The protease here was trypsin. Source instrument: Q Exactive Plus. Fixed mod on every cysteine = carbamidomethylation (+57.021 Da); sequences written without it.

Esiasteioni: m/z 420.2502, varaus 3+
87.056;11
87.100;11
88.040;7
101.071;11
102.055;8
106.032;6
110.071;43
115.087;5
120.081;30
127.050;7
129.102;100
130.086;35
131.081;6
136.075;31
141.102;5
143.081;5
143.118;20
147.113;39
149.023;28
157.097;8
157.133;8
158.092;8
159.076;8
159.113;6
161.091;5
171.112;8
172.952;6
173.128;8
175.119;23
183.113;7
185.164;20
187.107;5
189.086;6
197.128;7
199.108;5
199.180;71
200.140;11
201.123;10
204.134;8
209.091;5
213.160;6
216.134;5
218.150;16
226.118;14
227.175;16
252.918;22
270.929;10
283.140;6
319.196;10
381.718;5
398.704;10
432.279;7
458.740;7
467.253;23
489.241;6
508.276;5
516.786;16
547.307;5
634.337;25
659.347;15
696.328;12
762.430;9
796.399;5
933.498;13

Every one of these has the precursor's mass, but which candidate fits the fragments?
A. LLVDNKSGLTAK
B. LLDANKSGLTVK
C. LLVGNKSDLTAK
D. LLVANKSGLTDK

Answer: C

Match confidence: very strong, 99%
Identified fragments: 87.056 -> imm. N, 88.040 -> imm. D, 129.102 -> y1-H2O, 130.086 -> y1-NH3, 147.113 -> y1, 199.180 -> a2, 200.140 -> y2-H2O, 201.123 -> y2-NH3, 218.150 -> y2, 227.175 -> b2, 319.196 -> y3, 381.718 -> y7 2+, 432.279 -> y4, 458.740 -> y9-NH3 2+, 467.253 -> y9 2+, 508.276 -> y10-NH3 2+, 516.786 -> y10 2+, 547.307 -> y5, 634.337 -> y6, 762.430 -> y7, 933.498 -> y9